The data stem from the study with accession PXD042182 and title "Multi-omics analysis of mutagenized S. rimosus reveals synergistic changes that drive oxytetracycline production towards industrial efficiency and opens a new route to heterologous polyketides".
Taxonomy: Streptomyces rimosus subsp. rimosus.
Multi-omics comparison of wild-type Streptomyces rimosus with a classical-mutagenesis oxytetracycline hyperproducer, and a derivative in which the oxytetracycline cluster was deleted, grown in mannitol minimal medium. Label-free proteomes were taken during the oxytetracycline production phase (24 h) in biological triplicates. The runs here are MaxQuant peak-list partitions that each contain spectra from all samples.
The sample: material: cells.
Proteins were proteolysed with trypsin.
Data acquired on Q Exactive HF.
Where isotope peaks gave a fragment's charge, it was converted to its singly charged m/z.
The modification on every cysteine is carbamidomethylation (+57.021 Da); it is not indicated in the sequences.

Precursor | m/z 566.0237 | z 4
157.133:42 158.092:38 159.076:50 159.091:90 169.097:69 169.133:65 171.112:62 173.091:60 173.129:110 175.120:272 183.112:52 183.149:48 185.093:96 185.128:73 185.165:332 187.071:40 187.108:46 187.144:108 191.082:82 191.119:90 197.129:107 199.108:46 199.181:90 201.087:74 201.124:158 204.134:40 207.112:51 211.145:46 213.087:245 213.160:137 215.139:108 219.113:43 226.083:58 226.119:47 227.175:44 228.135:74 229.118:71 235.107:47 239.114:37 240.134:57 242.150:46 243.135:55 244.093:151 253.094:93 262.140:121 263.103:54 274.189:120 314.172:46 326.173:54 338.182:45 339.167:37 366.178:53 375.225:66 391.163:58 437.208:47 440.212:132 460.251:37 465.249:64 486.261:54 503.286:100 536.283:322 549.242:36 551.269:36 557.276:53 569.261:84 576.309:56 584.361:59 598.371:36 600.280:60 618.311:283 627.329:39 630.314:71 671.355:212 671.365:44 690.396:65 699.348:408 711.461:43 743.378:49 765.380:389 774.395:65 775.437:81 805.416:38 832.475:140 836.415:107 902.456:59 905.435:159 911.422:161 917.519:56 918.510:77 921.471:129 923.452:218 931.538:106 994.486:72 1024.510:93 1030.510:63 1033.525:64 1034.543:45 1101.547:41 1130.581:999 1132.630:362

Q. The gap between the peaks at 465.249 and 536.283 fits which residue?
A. They sit 71.034 apart, and that matches alanine (A) (residue mass 71.037).

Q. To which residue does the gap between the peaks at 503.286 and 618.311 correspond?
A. With a residue mass of 115.027, aspartate (D) matches the gap of 115.025.

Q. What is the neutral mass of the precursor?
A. The value is 2260.066 Da, the product of (m/z − 1.00728) and 4.

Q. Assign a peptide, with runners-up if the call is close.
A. VLHDAYPDLNEASAFDQIDK
How sure: 0.99
Other possibilities: none found

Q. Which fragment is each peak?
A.
185.17 a2
213.16 b2
262.14 y2
326.17 int(PDL)
366.18 int(LHD)
375.23 y3
391.16 int(FDQ)
440.21 int(PDLN)
465.25 b4
486.26 y4-NH3
503.29 y4
536.28 b5
569.26 int(PDLNE)
618.31 y5
671.36 a6
699.35 b6
765.38 y6
836.42 y7
905.44 y8-H2O
911.42 b8
923.45 y8
994.49 y9
1024.51 b9

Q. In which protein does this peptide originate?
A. Elongation factor Tu (tuf2, A0ABY3Z539), residues 35 to 54.

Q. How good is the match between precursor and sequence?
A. Using the theoretical m/z of 566.0235, one obtains an error of +0.4 ppm.